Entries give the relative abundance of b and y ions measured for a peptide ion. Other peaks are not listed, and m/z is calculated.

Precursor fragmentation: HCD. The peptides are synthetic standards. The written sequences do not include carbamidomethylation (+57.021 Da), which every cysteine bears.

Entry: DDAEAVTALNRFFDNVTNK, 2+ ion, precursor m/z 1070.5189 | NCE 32
147.113 23 y1
231.061 27 b2
261.156 69 y2
302.098 47 b3
362.203 100 y3
431.141 49 b4
461.272 21 y4
502.178 90 b5
575.315 77 y5
601.246 25 b6
690.342 19 y6
702.294 14 b7
770.399 15 y13++
773.331 6 b8
819.934 10 y14++
837.410 8 y7
840.387 2 b15++
855.452 14 y15++
886.415 6 b9
889.921 6 b16++
919.973 4 y16++
940.445 2 b17++
955.492 32 y17++
984.479 6 y8
1013.005 12 y18++
1140.580 8 y9
1156.559 13 b11
1254.623 13 y10
1303.628 7 b12
1367.707 9 y11
1438.744 13 y12
1450.696 13 b13
1539.791 22 y13
1565.723 24 b14
1638.860 6 y14
1709.897 2 y15
1778.834 6 b16

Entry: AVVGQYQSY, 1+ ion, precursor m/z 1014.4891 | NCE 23
270.181 9 b3
327.203 4 b4
397.172 16 y3
455.261 56 b5
560.235 35 y4
618.325 94 b6
688.294 12 y5
745.315 43 y6
746.383 100 b7
833.415 79 b8
844.384 87 y7
943.452 4 y8

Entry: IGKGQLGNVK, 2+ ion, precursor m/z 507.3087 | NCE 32
147.113 22 y1
171.113 6 b2
246.181 8 y2
299.208 5 b3
356.229 7 b4
360.224 4 y3
384.722 1 b8++
417.246 20 y4
422.256 59 y8++
434.256 1 b9++
450.767 100 y9++
484.288 7 b5
530.330 17 y5
597.372 4 b6
654.393 2 b7
658.388 10 y6
715.410 95 y7
768.436 9 b8
843.505 11 y8
867.505 5 b9
900.526 38 y9

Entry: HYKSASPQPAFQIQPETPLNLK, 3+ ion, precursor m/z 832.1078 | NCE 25
147.113 5 y1
260.197 3 y2
301.130 8 b2
374.240 2 y3
450.222 11 b8++
456.263 15 y8++
498.749 2 b9++
520.293 4 y9++
534.267 18 b10++
576.835 2 y10++
584.377 17 y5
587.294 3 b5
607.801 16 b11++
671.831 54 b12++
674.326 7 b6
685.424 5 y6
728.373 42 b13++
792.402 61 b14++
798.443 17 y14++
814.467 3 y7
899.437 30 b8
905.450 4 b16++
910.999 3 y16++
911.520 100 y8
955.973 3 b17++
1039.578 26 y9
1067.527 8 b10
1152.662 20 y10
1214.595 5 b11
1280.721 8 y11
1342.654 4 b12
1427.789 9 y12
1455.738 4 b13

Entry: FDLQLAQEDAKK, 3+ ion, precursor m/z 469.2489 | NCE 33
147.113 100 y1
263.103 39 b2
275.208 20 y2
346.245 13 y3
376.187 17 b3
461.272 22 y4
504.245 30 b4
572.322 29 y10++
590.314 38 y5
617.329 30 b5
629.836 15 y11++
718.373 39 y6
789.410 62 y7
902.494 44 y8

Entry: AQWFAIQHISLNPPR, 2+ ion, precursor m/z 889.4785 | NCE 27
175.119 30 y1
200.103 37 b2
369.224 73 y3
386.182 25 b3
483.267 27 y4
604.288 42 b5
623.357 20 y11++
683.383 56 y6
717.372 20 b6
789.931 100 y13++
796.468 31 y7
933.526 51 y8
982.489 29 b8
1061.585 94 y9
1095.573 38 b9
1174.669 39 y10
1245.706 35 y11
1392.775 26 y12
1409.732 52 b12

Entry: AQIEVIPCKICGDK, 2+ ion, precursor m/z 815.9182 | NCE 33
147.113 14 y1
200.103 60 b2
313.187 19 b3
442.230 18 b4
479.192 16 y4
489.231 7 y8++
541.298 7 b5
592.276 6 y5
720.371 4 y6
977.454 100 y8
1090.538 37 y9
1189.607 13 y10
1318.649 12 y11